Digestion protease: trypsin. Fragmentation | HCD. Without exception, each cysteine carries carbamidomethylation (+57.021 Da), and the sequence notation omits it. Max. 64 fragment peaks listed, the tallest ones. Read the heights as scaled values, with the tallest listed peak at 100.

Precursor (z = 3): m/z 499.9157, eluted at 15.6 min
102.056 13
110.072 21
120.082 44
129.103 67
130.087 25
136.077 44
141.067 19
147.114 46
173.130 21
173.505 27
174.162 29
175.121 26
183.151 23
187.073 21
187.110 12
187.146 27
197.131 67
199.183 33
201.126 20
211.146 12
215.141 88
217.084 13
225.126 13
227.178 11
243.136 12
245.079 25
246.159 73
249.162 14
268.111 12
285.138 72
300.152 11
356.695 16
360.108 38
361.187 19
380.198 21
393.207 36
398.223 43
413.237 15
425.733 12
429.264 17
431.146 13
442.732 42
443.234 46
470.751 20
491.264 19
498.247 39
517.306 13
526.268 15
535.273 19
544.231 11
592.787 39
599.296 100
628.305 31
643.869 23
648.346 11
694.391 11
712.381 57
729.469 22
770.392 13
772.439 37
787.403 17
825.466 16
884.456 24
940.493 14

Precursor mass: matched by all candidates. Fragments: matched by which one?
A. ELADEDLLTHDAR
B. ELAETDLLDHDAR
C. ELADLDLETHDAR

Candidate A. Matched ions (b and y): 16 for A, 7 for B and 11 for C.

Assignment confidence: 99%
What each peak is:
102.056	a1
110.072	imm H
175.121	y1
215.141	a2
225.126	b2-H2O
243.136	b2
246.159	y2
300.152	y5²⁺
356.695	y6²⁺
360.108	DED internal
361.187	y3
413.237	y7²⁺
431.146	ADED internal
470.751	y8²⁺
498.247	y4
526.268	y9-H2O²⁺
535.273	y9²⁺
592.787	y10²⁺
599.296	y5
628.305	y11²⁺
712.381	y6
825.466	y7
940.493	y8